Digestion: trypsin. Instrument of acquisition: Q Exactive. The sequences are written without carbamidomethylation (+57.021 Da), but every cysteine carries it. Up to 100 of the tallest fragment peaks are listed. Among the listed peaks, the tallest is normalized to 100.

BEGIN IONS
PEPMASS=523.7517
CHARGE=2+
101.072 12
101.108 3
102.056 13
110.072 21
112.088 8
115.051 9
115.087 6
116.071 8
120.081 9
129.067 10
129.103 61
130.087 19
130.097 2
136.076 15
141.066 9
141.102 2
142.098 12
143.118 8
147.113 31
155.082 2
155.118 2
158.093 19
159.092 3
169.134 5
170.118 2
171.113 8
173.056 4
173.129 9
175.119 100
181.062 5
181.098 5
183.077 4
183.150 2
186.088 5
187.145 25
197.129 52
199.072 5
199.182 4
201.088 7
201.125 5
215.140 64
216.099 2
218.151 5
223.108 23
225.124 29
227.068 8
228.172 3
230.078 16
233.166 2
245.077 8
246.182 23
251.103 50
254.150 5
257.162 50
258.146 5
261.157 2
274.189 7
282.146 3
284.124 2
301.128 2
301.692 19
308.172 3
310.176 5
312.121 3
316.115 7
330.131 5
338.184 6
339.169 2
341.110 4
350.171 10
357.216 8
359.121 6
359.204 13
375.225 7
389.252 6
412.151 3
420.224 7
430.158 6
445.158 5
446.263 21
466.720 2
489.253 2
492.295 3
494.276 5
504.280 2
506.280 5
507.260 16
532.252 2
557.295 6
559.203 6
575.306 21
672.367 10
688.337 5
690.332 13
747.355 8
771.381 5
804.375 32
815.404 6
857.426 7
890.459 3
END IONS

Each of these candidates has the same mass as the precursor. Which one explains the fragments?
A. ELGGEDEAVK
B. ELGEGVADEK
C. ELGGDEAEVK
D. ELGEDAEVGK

The answer is ELGGDEAEVK, option C.

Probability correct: 99%
Interpreted peaks: 101.11 [imm K], 102.06 [a1], 129.10 [y1-H2O], 130.09 [y1-NH3], 147.11 [y1], 215.14 [a2], 225.12 [b2-H2O], 228.17 [y2-H2O], 230.08 [internal GGD], 246.18 [y2], 282.15 [b3-H2O], 312.12 [internal EAE-H2O], 316.12 [internal DEA], 330.13 [internal EAE], 339.17 [b4-H2O], 357.22 [y3-H2O], 359.12 [internal GGDE], 375.23 [y3], 445.16 [internal DEAE], 446.26 [y4], 557.30 [y5-H2O], 575.31 [y5], 690.33 [y6], 747.36 [y7], 804.38 [y8]